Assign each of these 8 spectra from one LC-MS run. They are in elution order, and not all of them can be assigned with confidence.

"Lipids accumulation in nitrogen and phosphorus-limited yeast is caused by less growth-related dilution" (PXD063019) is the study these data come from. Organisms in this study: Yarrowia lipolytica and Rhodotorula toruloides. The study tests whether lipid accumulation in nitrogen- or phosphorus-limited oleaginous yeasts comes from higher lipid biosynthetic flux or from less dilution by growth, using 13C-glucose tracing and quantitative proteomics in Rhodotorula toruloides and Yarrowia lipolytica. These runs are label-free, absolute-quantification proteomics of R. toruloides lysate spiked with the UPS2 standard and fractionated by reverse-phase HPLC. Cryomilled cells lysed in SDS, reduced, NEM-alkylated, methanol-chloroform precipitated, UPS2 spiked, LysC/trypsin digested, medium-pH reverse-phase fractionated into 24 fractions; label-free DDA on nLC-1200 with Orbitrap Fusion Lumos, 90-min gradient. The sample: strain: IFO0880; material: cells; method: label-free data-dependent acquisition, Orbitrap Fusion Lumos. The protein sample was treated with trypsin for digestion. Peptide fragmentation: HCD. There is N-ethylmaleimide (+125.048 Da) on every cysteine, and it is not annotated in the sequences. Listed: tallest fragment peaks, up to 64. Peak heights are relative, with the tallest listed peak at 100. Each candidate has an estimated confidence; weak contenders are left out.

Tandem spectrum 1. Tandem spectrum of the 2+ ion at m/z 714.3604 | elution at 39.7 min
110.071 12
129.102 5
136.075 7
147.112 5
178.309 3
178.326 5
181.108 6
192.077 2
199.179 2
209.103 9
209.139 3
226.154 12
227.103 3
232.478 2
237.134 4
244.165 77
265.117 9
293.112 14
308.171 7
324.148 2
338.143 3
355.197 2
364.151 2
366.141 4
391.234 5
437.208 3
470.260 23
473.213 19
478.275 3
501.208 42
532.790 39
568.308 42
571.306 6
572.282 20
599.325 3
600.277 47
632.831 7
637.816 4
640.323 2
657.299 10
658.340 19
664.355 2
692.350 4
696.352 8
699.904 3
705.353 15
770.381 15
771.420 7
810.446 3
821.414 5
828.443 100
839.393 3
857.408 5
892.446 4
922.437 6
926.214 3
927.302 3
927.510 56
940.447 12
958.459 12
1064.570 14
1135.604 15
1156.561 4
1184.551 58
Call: YEAHVGISTPEPK
Match confidence: almost certain
What each peak is:
110.071 12 immonium H
129.102 5 y1-H2O
136.075 7 immonium Y
147.112 5 y1
178.309 3 none
178.326 5 none
181.108 6 int. AH-CO
192.077 2 none
199.179 2 none
209.103 9 int. AH
209.139 3 int. HV-CO
226.154 12 y2-H2O
227.103 3 int. PE
232.478 2 none
237.134 4 int. HV
244.165 77 y2
265.117 9 a2
293.112 14 b2
308.171 7 int. AHV
324.148 2 none
338.143 3 int. EAH
355.197 2 y3-H2O
364.151 2 b3
366.141 4 none
391.234 5 none
437.208 3 none
470.260 23 y4
473.213 19 a4
478.275 3 none
501.208 42 b4
532.790 39 y10++
568.308 42 y11++
571.306 6 y5
572.282 20 a5
599.325 3 none
600.277 47 b5
632.831 7 y12++
637.816 4 none
640.323 2 y6-H2O
657.299 10 b6
658.340 19 y6
664.355 2 none
692.350 4 none
696.352 8 none
699.904 3 none
705.353 15 parent-H2O++
770.381 15 b7
771.420 7 y7
810.446 3 none
821.414 5 none
828.443 100 y8
839.393 3 b8-H2O
857.408 5 b8
892.446 4 none
922.437 6 none
926.214 3 none
927.302 3 none
927.510 56 y9
940.447 12 b9-H2O
958.459 12 b9
1064.570 14 y10
1135.604 15 y11
1156.561 4 a11
1184.551 58 b11

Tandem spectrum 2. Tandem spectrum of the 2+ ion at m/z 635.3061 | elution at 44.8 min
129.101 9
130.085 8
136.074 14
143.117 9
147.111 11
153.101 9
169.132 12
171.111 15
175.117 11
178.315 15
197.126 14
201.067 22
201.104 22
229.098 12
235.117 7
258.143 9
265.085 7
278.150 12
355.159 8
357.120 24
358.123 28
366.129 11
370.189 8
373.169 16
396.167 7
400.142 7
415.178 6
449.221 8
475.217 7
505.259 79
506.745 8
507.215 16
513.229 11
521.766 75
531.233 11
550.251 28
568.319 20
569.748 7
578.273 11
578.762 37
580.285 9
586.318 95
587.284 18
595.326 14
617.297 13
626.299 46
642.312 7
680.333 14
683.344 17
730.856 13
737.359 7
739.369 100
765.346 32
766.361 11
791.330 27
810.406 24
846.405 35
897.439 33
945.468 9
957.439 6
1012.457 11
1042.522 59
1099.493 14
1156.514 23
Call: LGSDSAPHPSSSK
Match confidence: almost certain
What each peak is:
129.101 9 y1-H2O
130.085 8 y1-NH3
136.074 14 none
143.117 9 a2
147.111 11 y1
153.101 9 b2-H2O
169.132 12 none
171.111 15 b2
175.117 11 none
178.315 15 none
197.126 14 none
201.067 22 none
201.104 22 none
229.098 12 none
235.117 7 int. PH
258.143 9 b3
265.085 7 none
278.150 12 none
355.159 8 b4-H2O
357.120 24 none
358.123 28 none
366.129 11 none
370.189 8 y7++
373.169 16 b4
396.167 7 none
400.142 7 none
415.178 6 none
449.221 8 y9++
475.217 7 b10++
505.259 79 y5
506.745 8 none
507.215 16 none
513.229 11 b6-H2O
521.766 75 none
531.233 11 b6
550.251 28 y11++
568.319 20 none
569.748 7 y12-H2O++
578.273 11 none
578.762 37 y12++
580.285 9 none
586.318 95 none
587.284 18 none
595.326 14 none
617.297 13 none
626.299 46 parent-H2O++
642.312 7 y6
680.333 14 none
683.344 17 none
730.856 13 none
737.359 7 none
739.369 100 y7
765.346 32 b8
766.361 11 none
791.330 27 none
810.406 24 y8
846.405 35 none
897.439 33 y9
945.468 9 none
957.439 6 none
1012.457 11 y10
1042.522 59 none
1099.493 14 y11
1156.514 23 y12

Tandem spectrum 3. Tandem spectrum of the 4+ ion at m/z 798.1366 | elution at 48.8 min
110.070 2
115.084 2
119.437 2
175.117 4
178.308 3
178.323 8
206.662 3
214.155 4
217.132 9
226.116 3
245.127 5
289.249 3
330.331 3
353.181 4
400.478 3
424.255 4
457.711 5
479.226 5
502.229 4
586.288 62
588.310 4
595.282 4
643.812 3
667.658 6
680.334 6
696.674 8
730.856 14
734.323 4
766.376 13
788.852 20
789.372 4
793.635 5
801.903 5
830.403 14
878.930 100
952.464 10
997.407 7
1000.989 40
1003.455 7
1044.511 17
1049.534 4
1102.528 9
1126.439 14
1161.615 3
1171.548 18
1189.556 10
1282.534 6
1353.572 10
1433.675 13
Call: VETH[Oxidation]NHPTAVSPFPGAATGSGGEIRDEGAVGR
Match confidence: less likely
Also possible: VETHNH[Oxidation]PTAVSPFPGAATGSGGEIRDEGAVGR (less likely)
The peaks do not settle the modification site.
What each peak is for the leading candidate:
110.070 2 immonium H
115.084 2 none
119.437 2 none
175.117 4 y1
178.308 3 none
178.323 8 none
206.662 3 none
214.155 4 none
217.132 9 int. PF-CO
226.116 3 int. PGA
245.127 5 int. PF
289.249 3 none
330.331 3 none
353.181 4 none
400.478 3 none
424.255 4 none
457.711 5 b8-H2O++
479.226 5 none
502.229 4 b9++
586.288 62 y19+++
588.310 4 y6
595.282 4 b11++
643.812 3 b12++
667.658 6 y21+++
680.334 6 y14++
696.674 8 y22+++
730.856 14 y15++
734.323 4 b6
766.376 13 y16++
788.852 20 none
789.372 4 none
793.635 5 parent-H2O++++
801.903 5 y17++
830.403 14 y18++
878.930 100 y19++
952.464 10 y20++
997.407 7 none
1000.989 40 y21++
1003.455 7 b9
1044.511 17 y22++
1049.534 4 none
1102.528 9 b10
1126.439 14 none
1161.615 3 none
1171.548 18 b11-H2O
1189.556 10 b11
1282.534 6 none
1353.572 10 none
1433.675 13 b13

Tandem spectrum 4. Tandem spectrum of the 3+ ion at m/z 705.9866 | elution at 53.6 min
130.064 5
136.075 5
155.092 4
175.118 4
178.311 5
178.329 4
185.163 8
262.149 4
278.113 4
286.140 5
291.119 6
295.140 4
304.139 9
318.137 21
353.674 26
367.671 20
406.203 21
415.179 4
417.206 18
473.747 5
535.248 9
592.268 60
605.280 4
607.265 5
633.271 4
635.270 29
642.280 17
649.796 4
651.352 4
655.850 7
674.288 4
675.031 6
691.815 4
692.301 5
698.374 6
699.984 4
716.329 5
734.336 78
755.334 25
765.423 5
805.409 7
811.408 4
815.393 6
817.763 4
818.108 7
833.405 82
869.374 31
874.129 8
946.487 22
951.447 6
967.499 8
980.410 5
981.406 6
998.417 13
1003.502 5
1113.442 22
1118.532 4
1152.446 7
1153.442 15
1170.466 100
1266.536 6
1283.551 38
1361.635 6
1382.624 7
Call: HH[Oxidation]TGWVVIGDENYGEGSSR
Match confidence: about even
Also possible: H[Oxidation]HTGWVVIGDENYGEGSSR (less likely)
The peaks do not settle the modification site.
What each peak is for the leading candidate:
130.064 5 none
136.075 5 immonium Y
155.092 4 none
175.118 4 y1
178.311 5 none
178.329 4 none
185.163 8 none
262.149 4 y2
278.113 4 int. NY
286.140 5 int. IGD
291.119 6 b2
295.140 4 none
304.139 9 none
318.137 21 b5++
353.674 26 none
367.671 20 b6++
406.203 21 y4
415.179 4 int. IGDE
417.206 18 b7++
473.747 5 b8++
535.248 9 y5
592.268 60 y6
605.280 4 none
607.265 5 none
633.271 4 y12-H2O++
635.270 29 b5
642.280 17 y12++
649.796 4 none
651.352 4 none
655.850 7 none
674.288 4 none
675.031 6 none
691.815 4 y13++
692.301 5 none
698.374 6 none
699.984 4 parent-H2O+++
716.329 5 b6-H2O
734.336 78 b6
755.334 25 y7
765.423 5 none
805.409 7 a7
811.408 4 none
815.393 6 b7-H2O
817.763 4 none
818.108 7 none
833.405 82 b7
869.374 31 y8
874.129 8 none
946.487 22 b8
951.447 6 none
967.499 8 none
980.410 5 y9-H2O
981.406 6 y9-NH3
998.417 13 y9
1003.502 5 b9
1113.442 22 y10
1118.532 4 b10
1152.446 7 y11-H2O
1153.442 15 y11-NH3
1170.466 100 y11
1266.536 6 y12-NH3
1283.551 38 y12
1361.635 6 b12
1382.624 7 y13

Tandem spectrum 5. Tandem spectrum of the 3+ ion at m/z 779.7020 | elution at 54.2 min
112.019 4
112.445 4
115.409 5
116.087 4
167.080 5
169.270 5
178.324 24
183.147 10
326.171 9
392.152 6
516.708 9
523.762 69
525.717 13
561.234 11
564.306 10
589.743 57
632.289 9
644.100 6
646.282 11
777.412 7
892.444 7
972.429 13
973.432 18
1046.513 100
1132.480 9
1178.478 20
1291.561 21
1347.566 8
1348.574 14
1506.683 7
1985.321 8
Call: EM[Oxidation]HHEQLEAGLPGDNVGFNVK
Match confidence: about even
Also possible: EMH[Oxidation]HEQLEAGLPGDNVGFNVK (less likely); EMHH[Oxidation]EQLEAGLPGDNVGFNVK (less likely)
The peaks do not settle the modification site.
What each peak is for the leading candidate:
112.019 4 none
112.445 4 none
115.409 5 none
116.087 4 none
167.080 5 none
169.270 5 none
178.324 24 none
183.147 10 none
326.171 9 none
392.152 6 none
516.708 9 b8-H2O++
523.762 69 y10++
525.717 13 b8++
561.234 11 b9++
564.306 10 y5
589.743 57 b10++
632.289 9 none
644.100 6 none
646.282 11 b11++
777.412 7 y7
892.444 7 y8
972.429 13 none
973.432 18 none
1046.513 100 y10
1132.480 9 none
1178.478 20 b10
1291.561 21 b11
1347.566 8 none
1348.574 14 none
1506.683 7 none
1985.321 8 none

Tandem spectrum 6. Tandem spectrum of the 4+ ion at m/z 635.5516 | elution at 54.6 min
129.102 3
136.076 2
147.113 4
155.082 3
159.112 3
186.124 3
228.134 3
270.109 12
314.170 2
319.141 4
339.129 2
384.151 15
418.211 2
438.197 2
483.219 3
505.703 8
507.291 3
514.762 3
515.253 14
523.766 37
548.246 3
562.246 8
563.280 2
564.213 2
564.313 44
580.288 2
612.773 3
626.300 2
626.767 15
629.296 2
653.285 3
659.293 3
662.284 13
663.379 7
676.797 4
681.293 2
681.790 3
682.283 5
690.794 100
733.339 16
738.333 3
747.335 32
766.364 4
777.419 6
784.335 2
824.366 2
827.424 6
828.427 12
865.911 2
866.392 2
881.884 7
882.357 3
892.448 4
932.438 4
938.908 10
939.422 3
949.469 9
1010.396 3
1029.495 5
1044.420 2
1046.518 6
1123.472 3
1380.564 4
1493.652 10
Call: SVEM[Oxidation]HH[Oxidation]EQLEAGLPGDNVGFNVK
Match confidence: less likely
Also possible: SVEM[Oxidation]H[Oxidation]HEQLEAGLPGDNVGFNVK (less likely); SVEMH[Oxidation]H[Oxidation]EQLEAGLPGDNVGFNVK (less likely)
The peaks do not settle the modification site.
What each peak is for the leading candidate:
129.102 3 y1-H2O
136.076 2 none
147.113 4 y1
155.082 3 int. PG
159.112 3 a2
186.124 3 none
228.134 3 none
270.109 12 int. PGD
314.170 2 int. LEA
319.141 4 int. GFN
339.129 2 none
384.151 15 int. PGDN
418.211 2 none
438.197 2 none
483.219 3 int. PGDNV
505.703 8 b8++
507.291 3 y4
514.762 3 y10-H2O++
515.253 14 y10-NH3++
523.766 37 y10++
548.246 3 none
562.246 8 b9++
563.280 2 none
564.213 2 none
564.313 44 y5
580.288 2 none
612.773 3 none
626.300 2 none
626.767 15 b10++
629.296 2 none
653.285 3 b11-H2O++
659.293 3 b18+++
662.284 13 b11++
663.379 7 y6
676.797 4 none
681.293 2 none
681.790 3 b12-H2O++
682.283 5 b12-NH3++
690.794 100 b12++
733.339 16 none
738.333 3 b13-H2O++
747.335 32 b13++
766.364 4 none
777.419 6 y7
784.335 2 none
824.366 2 b15++
827.424 6 none
828.427 12 none
865.911 2 none
866.392 2 none
881.884 7 b16++
882.357 3 none
892.448 4 y8
932.438 4 y9-NH3
938.908 10 b17++
939.422 3 none
949.469 9 y9
1010.396 3 b8
1029.495 5 y10-NH3
1044.420 2 none
1046.518 6 y10
1123.472 3 b9
1380.564 4 b12
1493.652 10 b13

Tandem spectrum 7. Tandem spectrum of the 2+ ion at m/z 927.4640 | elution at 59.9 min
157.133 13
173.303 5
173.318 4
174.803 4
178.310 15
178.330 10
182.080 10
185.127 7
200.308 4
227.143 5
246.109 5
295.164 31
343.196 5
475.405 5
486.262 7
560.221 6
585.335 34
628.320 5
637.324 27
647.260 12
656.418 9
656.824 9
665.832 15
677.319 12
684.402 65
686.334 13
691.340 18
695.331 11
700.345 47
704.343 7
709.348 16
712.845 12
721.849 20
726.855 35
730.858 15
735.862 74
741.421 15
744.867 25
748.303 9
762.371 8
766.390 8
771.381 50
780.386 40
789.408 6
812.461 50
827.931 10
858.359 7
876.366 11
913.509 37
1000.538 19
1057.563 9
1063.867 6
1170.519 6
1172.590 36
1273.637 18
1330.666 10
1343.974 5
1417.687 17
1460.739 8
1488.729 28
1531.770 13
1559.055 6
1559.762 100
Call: DRLTVVGATSGDTGSAAIY
Match confidence: almost certain
What each peak is:
157.133 13 int. AI-CO
173.303 5 none
173.318 4 none
174.803 4 none
178.310 15 none
178.330 10 none
182.080 10 y1
185.127 7 int. AI
200.308 4 none
227.143 5 none
246.109 5 int. TSG
295.164 31 y2
343.196 5 int. SAAI
475.405 5 none
486.262 7 b4
560.221 6 none
585.335 34 b5
628.320 5 b13-H2O++
637.324 27 b13++
647.260 12 none
656.418 9 none
656.824 9 b14-H2O++
665.832 15 b14++
677.319 12 none
684.402 65 b6
686.334 13 none
691.340 18 none
695.331 11 none
700.345 47 b15-H2O++
704.343 7 none
709.348 16 b15++
712.845 12 none
721.849 20 none
726.855 35 none
730.858 15 none
735.862 74 b16-H2O++
741.421 15 b7
744.867 25 b16++
748.303 9 none
762.371 8 none
766.390 8 none
771.381 50 b17-H2O++
780.386 40 b17++
789.408 6 none
812.461 50 b8
827.931 10 none
858.359 7 none
876.366 11 none
913.509 37 b9
1000.538 19 b10
1057.563 9 b11
1063.867 6 none
1170.519 6 y13
1172.590 36 b12
1273.637 18 b13
1330.666 10 b14
1343.974 5 none
1417.687 17 b15
1460.739 8 a16
1488.729 28 b16
1531.770 13 a17
1559.055 6 none
1559.762 100 b17

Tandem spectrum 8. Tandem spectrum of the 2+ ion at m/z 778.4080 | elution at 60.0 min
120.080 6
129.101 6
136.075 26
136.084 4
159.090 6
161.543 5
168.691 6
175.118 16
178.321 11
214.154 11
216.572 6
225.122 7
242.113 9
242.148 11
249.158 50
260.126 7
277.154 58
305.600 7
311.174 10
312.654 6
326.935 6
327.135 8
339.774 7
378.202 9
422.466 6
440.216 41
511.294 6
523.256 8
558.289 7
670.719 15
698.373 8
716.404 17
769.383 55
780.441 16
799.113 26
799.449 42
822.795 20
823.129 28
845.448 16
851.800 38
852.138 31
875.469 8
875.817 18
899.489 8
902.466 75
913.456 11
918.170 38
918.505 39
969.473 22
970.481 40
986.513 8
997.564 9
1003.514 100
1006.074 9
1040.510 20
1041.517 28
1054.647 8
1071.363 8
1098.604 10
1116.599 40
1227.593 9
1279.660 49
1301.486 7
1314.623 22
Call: IYYLTGESLNQVR
Match confidence: almost certain
What each peak is:
120.080 6 none
129.101 6 none
136.075 26 immonium Y
136.084 4 none
159.090 6 none
161.543 5 none
168.691 6 none
175.118 16 y1
178.321 11 none
214.154 11 none
216.572 6 none
225.122 7 none
242.113 9 none
242.148 11 none
249.158 50 a2
260.126 7 none
277.154 58 b2
305.600 7 none
311.174 10 none
312.654 6 none
326.935 6 none
327.135 8 int. YY
339.774 7 none
378.202 9 int. YLT
422.466 6 none
440.216 41 b3
511.294 6 none
523.256 8 none
558.289 7 none
670.719 15 none
698.373 8 none
716.404 17 y6
769.383 55 none
780.441 16 none
799.113 26 none
799.449 42 none
822.795 20 none
823.129 28 none
845.448 16 y7
851.800 38 none
852.138 31 none
875.469 8 none
875.817 18 none
899.489 8 none
902.466 75 y8
913.456 11 none
918.170 38 none
918.505 39 none
969.473 22 none
970.481 40 none
986.513 8 none
997.564 9 none
1003.514 100 y9
1006.074 9 none
1040.510 20 none
1041.517 28 none
1054.647 8 none
1071.363 8 none
1098.604 10 none
1116.599 40 y10
1227.593 9 none
1279.660 49 y11
1301.486 7 none
1314.623 22 none